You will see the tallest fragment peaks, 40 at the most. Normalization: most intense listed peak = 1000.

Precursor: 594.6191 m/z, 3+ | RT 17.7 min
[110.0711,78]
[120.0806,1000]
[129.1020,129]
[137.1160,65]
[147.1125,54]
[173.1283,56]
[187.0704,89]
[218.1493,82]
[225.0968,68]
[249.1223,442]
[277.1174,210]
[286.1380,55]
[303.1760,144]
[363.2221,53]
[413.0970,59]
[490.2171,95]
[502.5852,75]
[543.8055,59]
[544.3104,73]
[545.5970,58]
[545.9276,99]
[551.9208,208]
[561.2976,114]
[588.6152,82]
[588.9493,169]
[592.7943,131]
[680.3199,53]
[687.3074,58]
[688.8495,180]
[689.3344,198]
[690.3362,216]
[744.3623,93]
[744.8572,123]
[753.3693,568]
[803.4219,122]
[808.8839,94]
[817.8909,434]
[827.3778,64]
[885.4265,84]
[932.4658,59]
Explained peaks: y1 = 147.1125; y4 = 561.2976; y5 = 690.3362; y6 = 803.4219; y7 = 932.4658; y10++ = 688.8495; y11++ = 753.3693; y11+++ = 502.5852; y12++ = 817.8909; y12+++ = 545.5970; b2 = 277.1174; b7++ = 490.2171; y1-H2O = 129.1020; y11-H2O++ = 744.3623; y12-H2O++ = 808.8839; a2 = 249.1223; precursor-H2O+++ = 588.6152; precursor-NH3+++ = 588.9493; imm F = 120.0806; y12+++ 13C = 545.9276; y11-H2O++ 13C = 744.8572
Match: FEEC(+57.02)RKEIEEREK
Estimated probability: 0.99
Elemental formula: C74H120N22O27S
Backbone bonds with an ion: 8 of 12
Protein's organism: Homo sapiens
Neutral mass: 1780.835 Da

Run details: The sample was prepared from Homo sapiens. The sample: extract: whole proteome; method: triplex SILAC (light/medium/heavy), basic reversed-phase fractionation, Q Exactive; silac mix: light lenalidomide 1 uM, medium lenalidomide 10 uM, heavy DMSO; fraction: 07. The digest was prepared with trypsin. Which fragmentation method? HCD.